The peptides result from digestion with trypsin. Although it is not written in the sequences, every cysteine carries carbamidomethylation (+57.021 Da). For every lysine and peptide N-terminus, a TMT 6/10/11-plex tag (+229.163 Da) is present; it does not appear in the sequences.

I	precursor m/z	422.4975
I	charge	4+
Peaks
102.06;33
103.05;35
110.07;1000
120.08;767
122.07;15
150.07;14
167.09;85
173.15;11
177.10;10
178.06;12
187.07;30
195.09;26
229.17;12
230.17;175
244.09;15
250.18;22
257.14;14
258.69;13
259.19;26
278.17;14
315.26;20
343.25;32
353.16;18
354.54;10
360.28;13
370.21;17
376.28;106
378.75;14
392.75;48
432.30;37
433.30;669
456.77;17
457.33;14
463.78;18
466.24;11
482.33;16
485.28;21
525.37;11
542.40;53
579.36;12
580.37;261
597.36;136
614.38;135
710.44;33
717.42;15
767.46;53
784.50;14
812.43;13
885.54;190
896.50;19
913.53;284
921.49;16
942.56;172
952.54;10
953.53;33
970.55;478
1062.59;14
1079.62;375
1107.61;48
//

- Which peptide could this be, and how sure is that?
  1) IRDLGEGHFGK (99%)

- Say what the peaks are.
  102.06 is E immonium, 110.07 is H immonium, 120.08 is F immonium, 167.09 is internal-GH-CO, 187.07 is internal-GE, 195.09 is internal-GH, 230.17 is cleaved tag, 244.09 is internal-GEG, 250.18 is b2 2+, 315.26 is a1, 343.25 is b1, 376.28 is y1, 392.75 is b5 2+, 433.30 is y2, 482.33 is b2-NH3, 580.37 is y3, 597.36 is b3-NH3, 614.38 is b3, 710.44 is b4-NH3, 717.42 is y4, 767.46 is b5-NH3, 784.50 is b5, 885.54 is a6, 896.50 is b6-NH3, 913.53 is b6, 942.56 is a7, 952.54 is b7-H2O, 953.53 is b7-NH3, 970.55 is b7, 1079.62 is a8, 1107.61 is b8

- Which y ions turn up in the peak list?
  y1, y2, y3 and y4.

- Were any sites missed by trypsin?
  1 altogether: after R2.

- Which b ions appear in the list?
  b1, b2, b3, b5, b6, b7 and b8.